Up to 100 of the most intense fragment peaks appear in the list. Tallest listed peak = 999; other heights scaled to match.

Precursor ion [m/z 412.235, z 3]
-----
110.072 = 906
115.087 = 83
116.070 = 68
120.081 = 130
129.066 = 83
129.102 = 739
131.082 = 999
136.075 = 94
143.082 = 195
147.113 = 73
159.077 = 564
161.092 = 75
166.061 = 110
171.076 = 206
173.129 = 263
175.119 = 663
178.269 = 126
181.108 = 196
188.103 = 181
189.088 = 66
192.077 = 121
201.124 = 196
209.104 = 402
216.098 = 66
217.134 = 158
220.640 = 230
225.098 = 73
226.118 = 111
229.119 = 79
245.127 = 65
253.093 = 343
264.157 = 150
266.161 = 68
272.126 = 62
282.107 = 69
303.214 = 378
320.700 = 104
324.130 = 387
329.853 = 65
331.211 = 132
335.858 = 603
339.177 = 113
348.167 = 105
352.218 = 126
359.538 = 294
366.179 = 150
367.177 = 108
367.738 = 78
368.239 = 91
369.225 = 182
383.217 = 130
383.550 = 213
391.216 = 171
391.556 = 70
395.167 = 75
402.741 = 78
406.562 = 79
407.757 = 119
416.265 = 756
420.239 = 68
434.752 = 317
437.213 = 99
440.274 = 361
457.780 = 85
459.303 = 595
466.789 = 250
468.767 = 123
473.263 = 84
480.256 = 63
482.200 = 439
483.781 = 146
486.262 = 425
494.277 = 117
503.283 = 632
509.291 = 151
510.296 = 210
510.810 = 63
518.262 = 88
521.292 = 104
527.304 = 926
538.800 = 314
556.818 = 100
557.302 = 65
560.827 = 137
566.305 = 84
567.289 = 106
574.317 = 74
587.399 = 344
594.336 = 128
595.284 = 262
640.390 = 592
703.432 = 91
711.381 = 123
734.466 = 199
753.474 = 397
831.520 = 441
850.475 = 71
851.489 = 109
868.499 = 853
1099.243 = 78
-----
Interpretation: NTSTPFKGVRK (99%)
Matched intensity: 20%
Cleavages seen: 9 of 10
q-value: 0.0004
Protein's organism: Homo sapiens
Observed mass: 1233.683 Da
Peak assignments:
ion	m/z
F immonium	120.081
y1-18	129.102
y1	147.113
a2	188.103
b2	216.098
y2	303.214
y6^2	367.738
parent-17^3	406.562
y7^2	416.265
y8-18^2	457.780
y4	459.303
y8^2	466.789
y10^2	560.827
y5	587.399
y6	734.466
y7	831.520
Likely co-fragmented peptide: SAAHDILSHKR (3+), giving b2 159.077, y1 175.119, y3 440.274, b5 482.200, y4 527.304, b6 595.284, y5 640.390, y6 753.474, y7 868.499

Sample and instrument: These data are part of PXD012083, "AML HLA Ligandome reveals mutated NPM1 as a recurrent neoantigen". The sample was prepared from Homo sapiens. Experimental condition: clinical group: acute myeloid leukemia; extract: HLA-bound peptides (immunoprecipitation). The analysis was done without digesting the sample with a protease. Fragmentation by HCD.